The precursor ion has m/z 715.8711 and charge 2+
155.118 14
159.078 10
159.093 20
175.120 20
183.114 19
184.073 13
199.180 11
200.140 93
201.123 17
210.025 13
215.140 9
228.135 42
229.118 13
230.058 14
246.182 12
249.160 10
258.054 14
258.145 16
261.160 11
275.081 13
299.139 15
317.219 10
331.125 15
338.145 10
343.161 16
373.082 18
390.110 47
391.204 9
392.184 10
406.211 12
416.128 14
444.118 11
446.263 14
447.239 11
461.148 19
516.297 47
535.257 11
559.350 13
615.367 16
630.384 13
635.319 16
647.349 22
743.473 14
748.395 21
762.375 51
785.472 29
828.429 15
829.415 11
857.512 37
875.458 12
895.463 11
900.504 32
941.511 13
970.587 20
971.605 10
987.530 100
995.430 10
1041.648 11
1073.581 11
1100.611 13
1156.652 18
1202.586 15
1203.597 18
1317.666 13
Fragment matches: 246.182: y2, 317.219: y3, 446.263: y4, 559.350: y5, 630.384: y6, 743.473: y7, 857.512: y8, 970.587: y9, 1041.648: y10, 1156.652: y11, 275.081: b2, 390.110: b3, 461.148: b4, 258.054: b2-NH3, 373.082: b3-NH3, 444.118: b4-NH3
Shortlist: {"C[+57.0215]NDALNIALEAVK": "confident, 99%"}
Modifications: carbamidomethylation on C1; Chemical formula: C60H103N17O21S; Matched intensity: 23%; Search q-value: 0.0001

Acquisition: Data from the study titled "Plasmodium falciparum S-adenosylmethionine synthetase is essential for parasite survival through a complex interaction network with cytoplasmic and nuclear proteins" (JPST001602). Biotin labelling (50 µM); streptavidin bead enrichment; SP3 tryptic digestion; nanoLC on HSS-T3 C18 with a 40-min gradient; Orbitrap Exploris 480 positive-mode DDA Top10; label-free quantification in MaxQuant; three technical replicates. The sample: organism: Plasmodium falciparum; strain: NF54; extract: streptavidin pull-down of biotinylated proteins; method: nanoLC-MS/MS Orbitrap Exploris 480 DDA positive mode. Digested with trypsin. Fragmentation mode: HCD.